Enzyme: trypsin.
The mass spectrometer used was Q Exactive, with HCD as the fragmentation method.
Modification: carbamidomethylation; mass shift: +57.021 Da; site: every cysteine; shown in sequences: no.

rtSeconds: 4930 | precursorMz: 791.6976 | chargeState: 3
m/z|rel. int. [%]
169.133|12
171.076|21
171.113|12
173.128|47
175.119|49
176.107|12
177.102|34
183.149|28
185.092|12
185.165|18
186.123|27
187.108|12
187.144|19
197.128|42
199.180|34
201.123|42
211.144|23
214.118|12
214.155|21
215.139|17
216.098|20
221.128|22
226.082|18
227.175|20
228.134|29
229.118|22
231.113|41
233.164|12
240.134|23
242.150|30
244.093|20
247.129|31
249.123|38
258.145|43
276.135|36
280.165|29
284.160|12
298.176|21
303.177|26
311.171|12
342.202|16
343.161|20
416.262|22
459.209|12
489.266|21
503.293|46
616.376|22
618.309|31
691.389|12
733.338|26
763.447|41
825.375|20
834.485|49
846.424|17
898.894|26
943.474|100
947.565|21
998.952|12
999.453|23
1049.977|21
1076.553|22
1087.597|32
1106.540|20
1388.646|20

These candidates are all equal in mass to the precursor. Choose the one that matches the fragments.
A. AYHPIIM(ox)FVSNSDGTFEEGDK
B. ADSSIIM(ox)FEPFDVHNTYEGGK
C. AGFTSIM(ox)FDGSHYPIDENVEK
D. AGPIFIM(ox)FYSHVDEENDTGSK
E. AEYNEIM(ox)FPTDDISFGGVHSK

Option C.

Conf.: confident, 99%
Labelled peaks:
489.27 y4
618.31 y5
733.34 y6
846.42 y7
943.47 y8
1106.54 y9
825.38 y14^2
898.89 y15^2
998.95 y17^2
276.14 b3
258.15 y2-H2O
343.16 int ENV
999.45 y17^2 M+1